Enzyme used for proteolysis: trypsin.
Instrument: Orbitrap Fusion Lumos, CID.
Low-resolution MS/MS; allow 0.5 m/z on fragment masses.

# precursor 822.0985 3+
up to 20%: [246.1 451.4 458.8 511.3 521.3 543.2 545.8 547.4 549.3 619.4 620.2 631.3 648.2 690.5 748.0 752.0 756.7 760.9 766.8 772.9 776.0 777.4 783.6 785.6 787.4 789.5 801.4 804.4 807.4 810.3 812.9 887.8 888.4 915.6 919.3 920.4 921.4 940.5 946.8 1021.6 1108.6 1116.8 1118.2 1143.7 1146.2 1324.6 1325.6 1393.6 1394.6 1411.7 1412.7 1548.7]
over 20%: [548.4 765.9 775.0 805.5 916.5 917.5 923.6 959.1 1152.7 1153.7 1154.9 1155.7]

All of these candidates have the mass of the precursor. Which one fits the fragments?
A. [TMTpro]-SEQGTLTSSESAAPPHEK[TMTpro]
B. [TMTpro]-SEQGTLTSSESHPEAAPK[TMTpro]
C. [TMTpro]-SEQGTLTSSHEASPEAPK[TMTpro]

The peptide is [TMTpro]-SEQGTLTSSESHPEAAPK[TMTpro] (B). Matching the b and y ions to the spectrum gives 9 for A, 19 for B and 14 for C.

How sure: very strong, 99%
Peak labels:
451.4: y1+
548.4: y2+
619.4: y3+
690.5: y4+
916.5: y6+
458.8: y6++
772.9: y12++
521.3: b2+
807.4: b5+
920.4: b6+
1021.6: b7+
511.3: b7++
1108.6: b8+
1324.6: b10+
1411.7: b11+
1548.7: b12+
775.0: b12++
887.8: b14++
923.6: b15++
959.1: b16++
801.4: y5-H2O+
631.3: b3-H2O+
1393.6: b11-H2O+
765.9: b12-H2O++
549.3: y2+ iso1
620.2: y3+ iso1
917.5: y6+ iso1
921.4: b6+ iso1
1325.6: b10+ iso1
1412.7: b11+ iso1